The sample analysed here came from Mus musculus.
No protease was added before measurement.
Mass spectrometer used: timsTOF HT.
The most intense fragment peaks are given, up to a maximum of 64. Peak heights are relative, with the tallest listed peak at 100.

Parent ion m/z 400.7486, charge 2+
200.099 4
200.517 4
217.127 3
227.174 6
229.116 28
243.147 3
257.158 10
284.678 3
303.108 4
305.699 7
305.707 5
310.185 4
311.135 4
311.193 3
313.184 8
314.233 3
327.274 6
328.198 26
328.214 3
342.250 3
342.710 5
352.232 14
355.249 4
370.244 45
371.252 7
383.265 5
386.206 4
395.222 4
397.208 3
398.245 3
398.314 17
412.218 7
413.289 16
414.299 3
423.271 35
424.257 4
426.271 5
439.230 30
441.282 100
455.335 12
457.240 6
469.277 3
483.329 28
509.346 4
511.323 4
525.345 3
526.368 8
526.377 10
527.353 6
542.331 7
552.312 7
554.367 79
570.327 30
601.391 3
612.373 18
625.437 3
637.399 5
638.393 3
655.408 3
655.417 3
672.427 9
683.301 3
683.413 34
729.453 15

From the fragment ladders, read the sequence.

Converting the precursor at m/z 400.7486 (2+) to neutral mass gives 799.483 Da.

Reading the y ions from the C-terminus, with water plus a proton (19.018) as the start:
y? 601.391: +582.373 = an unassigned stretch
y? 672.427: +71.036 = A
y? 729.453: +57.026 = G
From: last y ion; to: whole peptide (MH+); difference: 71.04 = A

Here is the b series, read from the N-terminus and starting from a proton (1.007):
b? 200.099: +199.092 = a gap that may be A + Q (this step gives no order)
b? 328.198: +128.099 = K
b? 441.282: +113.084 = L/I
b? 554.367: +113.085 = L/I
b? 683.413: +129.046 = E
Delta mass, final b ion to full peptide (MH+ minus water): 99.07 = V

The sequence assigned to this spectrum is AGAKIIEV, and its computed mass is 799.480 Da. The mass differences alone cannot distinguish L from I.

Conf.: 99%
What each peak is: {"601.39": "y5", "672.43": "y6 +A", "729.45": "y7 +G", "200.10": "b3 +AGA", "328.20": "b4 +K", "441.28": "b5 +I", "554.37": "b6 +I", "683.41": "b7 +E", "229.12": "y2-H2O", "655.41": "y6-NH3", "310.19": "b4-H2O", "423.27": "b5-H2O", "424.26": "b5-NH3", "413.29": "a5", "526.37": "a6", "655.42": "a7", "227.17": "internal II", "370.24": "internal GAKI"}